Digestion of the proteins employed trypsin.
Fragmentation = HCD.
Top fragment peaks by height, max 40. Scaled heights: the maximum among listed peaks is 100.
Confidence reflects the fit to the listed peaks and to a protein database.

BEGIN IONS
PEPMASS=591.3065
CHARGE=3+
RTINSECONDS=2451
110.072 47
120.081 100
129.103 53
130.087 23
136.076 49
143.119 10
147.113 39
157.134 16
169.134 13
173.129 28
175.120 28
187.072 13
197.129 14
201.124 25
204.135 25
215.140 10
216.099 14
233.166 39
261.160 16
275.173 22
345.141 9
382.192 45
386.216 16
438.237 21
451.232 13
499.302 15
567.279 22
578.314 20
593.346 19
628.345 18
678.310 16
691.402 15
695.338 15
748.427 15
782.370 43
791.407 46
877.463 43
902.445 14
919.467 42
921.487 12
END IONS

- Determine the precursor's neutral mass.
  Mass (neutral) 1770.898 Da, computed as (m/z − 1.00728) × 3.

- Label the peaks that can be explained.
  147.113: y1 +K; 204.135: y2 +G; 275.173: y3 +A; 438.237: y4 +Y; 567.279: y5 +E; 695.338: y6 +Q; 782.370: y7 +S; 382.192: b3 +MIH; 578.314: b5 +PV; 691.402: b6 +I; 748.427: b7 +G; 877.463: b8 +E; 129.103: y1-18; 130.087: y1-17; 678.310: y6-17; 169.134: PV-28 internal; 173.129: LS-28 internal; 187.072: GE internal; 197.129: PV internal; 201.124: LS internal; 216.099: SQ internal; 345.141: SQE internal; 110.072: H immonium; 136.076: Y immonium

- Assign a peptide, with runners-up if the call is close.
  MIHPVIGELSQEYAGK
Posterior probability: 0.99
Alternative assignments: none close

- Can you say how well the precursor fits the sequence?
  A theoretical m/z of 591.3064 puts the error at +0.1 ppm.